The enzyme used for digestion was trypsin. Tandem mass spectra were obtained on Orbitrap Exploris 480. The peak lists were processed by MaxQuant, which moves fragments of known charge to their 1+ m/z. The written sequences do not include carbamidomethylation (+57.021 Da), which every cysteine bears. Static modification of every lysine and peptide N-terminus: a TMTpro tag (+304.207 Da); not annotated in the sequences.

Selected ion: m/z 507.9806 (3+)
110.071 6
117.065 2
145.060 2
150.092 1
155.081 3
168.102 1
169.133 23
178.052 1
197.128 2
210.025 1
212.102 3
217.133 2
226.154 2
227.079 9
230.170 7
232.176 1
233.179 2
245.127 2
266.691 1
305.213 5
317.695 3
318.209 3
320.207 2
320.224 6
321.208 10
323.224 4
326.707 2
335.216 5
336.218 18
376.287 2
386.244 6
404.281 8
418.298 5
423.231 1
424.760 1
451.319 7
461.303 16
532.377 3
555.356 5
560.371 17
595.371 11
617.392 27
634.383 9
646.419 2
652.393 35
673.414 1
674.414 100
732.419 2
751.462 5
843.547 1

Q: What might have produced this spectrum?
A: VGVGGPVGSGK, 99%

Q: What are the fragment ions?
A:
117.065 → internal GS-CO
145.060 → internal GS
155.081 → internal GP
169.133 → internal PV-CO
197.128 → internal PV
212.102 → internal GGP
305.213 → cleaved tag
317.695 → y4-H2O++
376.287 → a1
404.281 → b1
424.760 → y6++
451.319 → y1
461.303 → b2
532.377 → a3
560.371 → b3
595.371 → y3
617.392 → b4
634.383 → y4-H2O
646.419 → a5
652.393 → y4
674.414 → b5
751.462 → y5

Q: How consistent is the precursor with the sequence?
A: Using the theoretical m/z of 507.9797, one obtains an error of +1.8 ppm.